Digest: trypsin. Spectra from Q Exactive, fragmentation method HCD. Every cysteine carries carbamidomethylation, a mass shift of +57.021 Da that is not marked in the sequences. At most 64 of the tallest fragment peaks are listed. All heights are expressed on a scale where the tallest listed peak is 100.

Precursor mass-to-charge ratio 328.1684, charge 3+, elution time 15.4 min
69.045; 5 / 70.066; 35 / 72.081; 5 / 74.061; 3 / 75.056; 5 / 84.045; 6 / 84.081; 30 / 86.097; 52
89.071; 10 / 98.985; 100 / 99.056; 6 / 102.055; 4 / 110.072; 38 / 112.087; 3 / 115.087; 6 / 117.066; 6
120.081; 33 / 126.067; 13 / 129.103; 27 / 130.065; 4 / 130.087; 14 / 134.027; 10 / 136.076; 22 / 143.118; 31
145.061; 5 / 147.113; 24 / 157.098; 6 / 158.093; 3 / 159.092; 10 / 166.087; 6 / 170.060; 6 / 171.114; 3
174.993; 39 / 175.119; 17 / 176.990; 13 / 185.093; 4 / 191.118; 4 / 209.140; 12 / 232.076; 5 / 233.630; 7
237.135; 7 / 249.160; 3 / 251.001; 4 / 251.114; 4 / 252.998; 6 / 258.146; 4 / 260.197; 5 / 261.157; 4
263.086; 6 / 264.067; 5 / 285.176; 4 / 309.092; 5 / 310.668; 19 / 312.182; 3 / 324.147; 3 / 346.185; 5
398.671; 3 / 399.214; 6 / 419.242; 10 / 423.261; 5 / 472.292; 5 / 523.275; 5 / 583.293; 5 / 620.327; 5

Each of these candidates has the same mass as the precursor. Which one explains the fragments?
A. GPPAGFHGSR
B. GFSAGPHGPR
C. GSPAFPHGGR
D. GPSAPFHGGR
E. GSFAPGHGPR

E.

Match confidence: 99%
Matched peaks: 70.066 = imm(P); 110.072 = imm(H); 112.087 = imm(R-NH3); 117.066 = a2; 120.081 = imm(F); 145.061 = b2; 158.093 = y1-NH3; 175.119 = y1; 233.630 = y4(2+); 310.668 = y6(2+); 346.185 = y7(2+); 523.275 = y5; 620.327 = y6